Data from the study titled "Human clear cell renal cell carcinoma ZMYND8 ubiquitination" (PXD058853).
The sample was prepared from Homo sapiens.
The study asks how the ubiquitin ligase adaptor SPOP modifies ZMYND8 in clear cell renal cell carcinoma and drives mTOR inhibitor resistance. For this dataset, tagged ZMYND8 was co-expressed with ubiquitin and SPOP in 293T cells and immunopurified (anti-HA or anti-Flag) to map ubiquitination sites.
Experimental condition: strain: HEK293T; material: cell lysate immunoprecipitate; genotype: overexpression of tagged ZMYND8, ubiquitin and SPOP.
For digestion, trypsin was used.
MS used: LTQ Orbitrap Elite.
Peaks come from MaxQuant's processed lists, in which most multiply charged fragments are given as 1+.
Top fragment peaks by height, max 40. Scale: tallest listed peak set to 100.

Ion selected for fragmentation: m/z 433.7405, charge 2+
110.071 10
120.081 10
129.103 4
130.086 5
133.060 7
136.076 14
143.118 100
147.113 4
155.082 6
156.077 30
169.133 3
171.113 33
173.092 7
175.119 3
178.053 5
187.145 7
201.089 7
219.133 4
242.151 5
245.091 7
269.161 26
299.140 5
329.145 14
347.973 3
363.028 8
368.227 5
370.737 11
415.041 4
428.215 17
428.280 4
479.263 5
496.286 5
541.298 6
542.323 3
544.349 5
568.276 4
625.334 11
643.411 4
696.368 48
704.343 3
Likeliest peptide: AVAEQVLH
Probability correct: 99%
Elemental formula: C38H63N11O12
Theoretical neutral mass: 865.4658 Da
Mass error: +0.8 ppm
Share of listed intensity explained: 70%
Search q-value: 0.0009
From protein: OTU domain-containing protein 4 (OTUD4, Q01804)
Termini: one end was not made by the enzyme
Stretches of unproven order: A1-V2
Peak annotations: {"y1": 156.08, "y2": 269.16, "y3": 368.23, "y4": 496.29, "y5": 625.33, "y6": 696.37, "b2": 171.11, "b3": 242.15, "y4-NH3": 479.26, "a2": 143.12, "int(AE-CO)": 173.09, "int(AE)": 201.09, "int(AEQ)": 329.15, "int(VAEQ)": 428.22, "imm H": 110.07}